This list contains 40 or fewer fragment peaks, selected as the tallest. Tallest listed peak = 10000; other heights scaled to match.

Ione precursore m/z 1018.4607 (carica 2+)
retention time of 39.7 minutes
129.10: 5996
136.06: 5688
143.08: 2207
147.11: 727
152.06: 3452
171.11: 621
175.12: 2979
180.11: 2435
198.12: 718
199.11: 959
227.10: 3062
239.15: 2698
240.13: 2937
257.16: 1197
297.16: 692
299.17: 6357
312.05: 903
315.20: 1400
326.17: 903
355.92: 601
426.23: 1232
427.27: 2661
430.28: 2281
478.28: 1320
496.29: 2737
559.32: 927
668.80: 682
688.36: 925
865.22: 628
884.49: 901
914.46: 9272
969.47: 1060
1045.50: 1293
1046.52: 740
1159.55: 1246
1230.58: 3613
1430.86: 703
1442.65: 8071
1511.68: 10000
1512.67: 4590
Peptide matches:
* LGQKS(+79.97)PDANMPEEEGVVR, very high
Chemical formula: C81H135N24O33PS | Calculated monoisotopic mass: 2034.9082 Da | Protein match: CapZ-interacting protein (Rcsd1, Q3UZA1) | Precursor neutral mass: 2034.907 Da
What each peak is:
- 1511.68: y14-H3PO4
- 914.46: y8
- 1442.65: y13
- 299.17: b3
- 1230.58: y11
- 227.10: int(PE)
- 175.12: y1
- 496.29: b5-H3PO4
- 427.27: b4
- 430.28: y4
- 1045.50: y9
- 1159.55: y10
- 257.16: y2-NH3
- 969.47: prec-H3PO4++
- 199.11: int(PE-CO)
- 559.32: y5
- 688.36: y6
- 171.11: b2

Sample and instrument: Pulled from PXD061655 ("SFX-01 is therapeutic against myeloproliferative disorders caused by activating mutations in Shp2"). organism=Mus musculus. Experimental condition: material: CD11b+ myeloid bone marrow cells; genotype: Ptpn11 D61G heterozygous; time: 2 h; medium: serum-free medium; extract: TiO2-enriched phosphopeptides. Protein cleavage by trypsin. Note that the instrument was Q Exactive.